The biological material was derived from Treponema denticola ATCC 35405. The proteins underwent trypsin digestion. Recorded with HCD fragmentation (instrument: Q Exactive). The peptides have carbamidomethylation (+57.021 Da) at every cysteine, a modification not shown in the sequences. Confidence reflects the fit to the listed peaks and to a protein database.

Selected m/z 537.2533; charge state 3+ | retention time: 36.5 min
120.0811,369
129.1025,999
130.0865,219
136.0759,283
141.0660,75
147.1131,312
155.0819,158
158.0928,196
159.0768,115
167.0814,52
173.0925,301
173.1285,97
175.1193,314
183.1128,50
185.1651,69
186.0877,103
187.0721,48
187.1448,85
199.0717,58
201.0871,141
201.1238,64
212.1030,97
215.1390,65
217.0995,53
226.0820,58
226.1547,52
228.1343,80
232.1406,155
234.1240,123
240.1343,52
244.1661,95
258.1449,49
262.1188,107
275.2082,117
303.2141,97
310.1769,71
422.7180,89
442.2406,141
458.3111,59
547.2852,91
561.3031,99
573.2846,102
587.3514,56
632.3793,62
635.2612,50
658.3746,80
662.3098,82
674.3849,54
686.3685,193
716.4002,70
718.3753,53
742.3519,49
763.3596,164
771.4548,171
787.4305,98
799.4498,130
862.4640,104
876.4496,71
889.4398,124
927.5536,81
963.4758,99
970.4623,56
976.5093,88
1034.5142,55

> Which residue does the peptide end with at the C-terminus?
Lysine, i.e. K.

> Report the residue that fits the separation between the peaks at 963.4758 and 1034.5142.
A residue mass of 71.0371, that of alanine (A), matches the observed gap of 71.0384.

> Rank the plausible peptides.
AENFNASLTDEDRK
Match confidence: 99%

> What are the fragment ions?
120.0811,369 imm(F)
129.1025,999 y1-H2O
130.0865,219 y1-NH3
136.0759,283 ?
141.0660,75 ?
147.1131,312 y1
155.0819,158 ?
158.0928,196 ?
159.0768,115 ?
167.0814,52 ?
173.0925,301 a2
173.1285,97 ?
175.1193,314 ?
183.1128,50 ?
185.1651,69 ?
186.0877,103 ?
187.0721,48 ?
187.1448,85 ?
199.0717,58 ?
201.0871,141 b2
201.1238,64 ?
212.1030,97 ?
215.1390,65 ?
217.0995,53 ?
226.0820,58 ?
226.1547,52 ?
228.1343,80 ?
232.1406,155 ?
234.1240,123 ?
240.1343,52 ?
244.1661,95 ?
258.1449,49 ?
262.1188,107 ?
275.2082,117 ?
303.2141,97 y2
310.1769,71 ?
422.7180,89 ?
442.2406,141 ?
458.3111,59 ?
547.2852,91 y4
561.3031,99 ?
573.2846,102 ?
587.3514,56 ?
632.3793,62 ?
635.2612,50 ?
658.3746,80 ?
662.3098,82 y5
674.3849,54 ?
686.3685,193 ?
716.4002,70 ?
718.3753,53 ?
742.3519,49 ?
763.3596,164 y6
771.4548,171 ?
787.4305,98 ?
799.4498,130 ?
862.4640,104 ?
876.4496,71 y7
889.4398,124 ?
927.5536,81 ?
963.4758,99 y8
970.4623,56 ?
976.5093,88 ?
1034.5142,55 y9